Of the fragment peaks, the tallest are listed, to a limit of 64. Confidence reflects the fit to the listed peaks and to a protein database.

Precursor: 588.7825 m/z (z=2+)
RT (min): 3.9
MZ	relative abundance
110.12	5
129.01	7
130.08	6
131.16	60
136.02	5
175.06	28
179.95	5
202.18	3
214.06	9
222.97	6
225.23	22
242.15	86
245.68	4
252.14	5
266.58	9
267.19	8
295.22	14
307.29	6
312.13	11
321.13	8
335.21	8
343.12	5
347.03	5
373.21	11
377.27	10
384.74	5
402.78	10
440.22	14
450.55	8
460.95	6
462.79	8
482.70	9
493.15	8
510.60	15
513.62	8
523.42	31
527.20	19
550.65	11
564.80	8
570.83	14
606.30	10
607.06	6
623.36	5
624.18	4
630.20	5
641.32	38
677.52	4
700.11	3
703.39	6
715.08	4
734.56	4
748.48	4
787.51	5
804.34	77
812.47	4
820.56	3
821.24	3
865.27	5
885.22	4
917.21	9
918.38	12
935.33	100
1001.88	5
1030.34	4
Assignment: LQMYNSQHR
Conf.: confident
Molecular formula: C49H77N17O15S
Calculated monoisotopic mass: 1175.5506 Da
Precursor mass error: -0.1 ppm
Intensity explained: 59%
Order not shown by the fragments: L1-Q2
Interpreted peaks: {"110.12": "imm. H", "136.02": "imm. Y", "175.06": "y1", "214.06": "a2", "225.23": "b2-NH3", "242.15": "b2", "312.13": "y2", "321.13": "y5²⁺", "373.21": "b3", "402.78": "y6²⁺", "440.22": "y3", "523.42": "y8-H2O²⁺", "527.20": "y4", "623.36": "y5-H2O", "641.32": "y5", "804.34": "y6", "865.27": "b7", "918.38": "y7-NH3", "935.33": "y7"}

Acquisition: Enzyme: trypsin. The mass spectrometer was Orbitrap Fusion Lumos. Expect fragment mass errors of up to 0.5 m/z.